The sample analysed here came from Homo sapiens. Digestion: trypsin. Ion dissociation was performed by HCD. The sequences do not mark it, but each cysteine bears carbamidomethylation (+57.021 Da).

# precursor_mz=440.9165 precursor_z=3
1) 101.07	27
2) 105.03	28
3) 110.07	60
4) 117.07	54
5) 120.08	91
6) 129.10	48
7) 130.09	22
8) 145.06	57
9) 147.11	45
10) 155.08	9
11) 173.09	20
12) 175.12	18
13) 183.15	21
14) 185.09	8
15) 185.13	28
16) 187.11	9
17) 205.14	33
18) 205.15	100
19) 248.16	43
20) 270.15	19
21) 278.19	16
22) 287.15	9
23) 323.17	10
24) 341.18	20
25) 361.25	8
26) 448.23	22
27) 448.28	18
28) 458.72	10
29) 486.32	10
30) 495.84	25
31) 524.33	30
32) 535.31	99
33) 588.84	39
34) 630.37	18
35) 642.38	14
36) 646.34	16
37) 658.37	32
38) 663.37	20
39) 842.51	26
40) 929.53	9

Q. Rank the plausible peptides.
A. GSFRPIQSSLTK
Confidence: 0.99

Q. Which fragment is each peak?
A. [(147.11, "y1"), (248.16, "y2"), (361.25, "y3"), (448.28, "y4"), (535.31, "y5"), (663.37, "y6"), (588.84, "y10^2+"), (145.06, "b2"), (448.23, "b4"), (658.37, "b6"), (129.10, "y1-H2O"), (130.09, "y1-NH3"), (646.34, "y6-NH3"), (117.07, "a2"), (630.37, "a6"), (101.07, "immonium Q"), (120.08, "immonium F")]

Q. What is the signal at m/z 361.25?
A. Peak m/z 361.25 -> y3: the last 3 residues (LTK), charge 1+.

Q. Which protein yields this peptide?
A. Protein cramped-like (CRAMP1, Q96RY5), residues 920 to 931.

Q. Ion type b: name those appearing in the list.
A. b2, b4 and b6.

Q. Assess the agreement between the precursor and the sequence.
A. theoretical_mz=440.9139; error=+6.0 ppm.